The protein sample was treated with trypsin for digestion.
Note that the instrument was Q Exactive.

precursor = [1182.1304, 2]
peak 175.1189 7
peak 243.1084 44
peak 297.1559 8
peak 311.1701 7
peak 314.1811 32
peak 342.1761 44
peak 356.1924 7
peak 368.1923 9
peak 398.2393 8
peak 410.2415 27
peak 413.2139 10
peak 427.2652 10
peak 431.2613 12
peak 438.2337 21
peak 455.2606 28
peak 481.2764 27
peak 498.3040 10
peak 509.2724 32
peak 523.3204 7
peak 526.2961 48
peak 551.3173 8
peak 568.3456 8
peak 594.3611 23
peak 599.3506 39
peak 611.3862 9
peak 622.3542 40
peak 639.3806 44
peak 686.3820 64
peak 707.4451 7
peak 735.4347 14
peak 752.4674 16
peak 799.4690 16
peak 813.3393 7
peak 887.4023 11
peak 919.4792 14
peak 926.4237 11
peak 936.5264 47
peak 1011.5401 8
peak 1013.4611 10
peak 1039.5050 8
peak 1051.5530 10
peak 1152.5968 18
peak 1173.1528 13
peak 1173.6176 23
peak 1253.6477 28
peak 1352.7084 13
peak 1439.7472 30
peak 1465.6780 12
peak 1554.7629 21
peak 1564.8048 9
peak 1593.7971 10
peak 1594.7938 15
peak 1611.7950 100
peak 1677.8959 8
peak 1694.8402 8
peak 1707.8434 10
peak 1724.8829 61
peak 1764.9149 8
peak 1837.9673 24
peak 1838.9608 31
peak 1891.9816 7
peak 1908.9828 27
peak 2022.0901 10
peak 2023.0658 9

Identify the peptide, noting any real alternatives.
GANVLALLGDSVTTDHISPAGNIK (99%)

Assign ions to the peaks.
243.1084 (b3) | 314.1811 (a4) | 342.1761 (b4) | 356.1924 (internal AGNI) | 398.2393 (internal ANVL) | 427.2652 (a5) | 431.2613 (y4) | 438.2337 (b5-NH3) | 455.2606 (b5) | 498.3040 (a6) | 509.2724 (b6-NH3) | 526.2961 (b6) | 599.3506 (y6) | 611.3862 (a7) | 622.3542 (b7-NH3) | 639.3806 (b7) | 686.3820 (y7) | 735.4347 (b8-NH3) | 752.4674 (b8) | 799.4690 (y8) | 919.4792 (y18^2+) | 936.5264 (y9) | 1011.5401 (b11) | 1051.5530 (y10) | 1152.5968 (y11) | 1173.6176 (p-NH3^2+) | 1253.6477 (y12) | 1352.7084 (y13) | 1439.7472 (y14) | 1554.7629 (y15) | 1564.8048 (b16) | 1593.7971 (y16-H2O) | 1594.7938 (y16-H2O 13C) | 1611.7950 (y16) | 1677.8959 (b17) | 1707.8434 (y17-NH3) | 1724.8829 (y17) | 1764.9149 (b18) | 1837.9673 (y18) | 1838.9608 (y18 13C) | 1891.9816 (y19-NH3) | 1908.9828 (y19) | 2022.0901 (y20)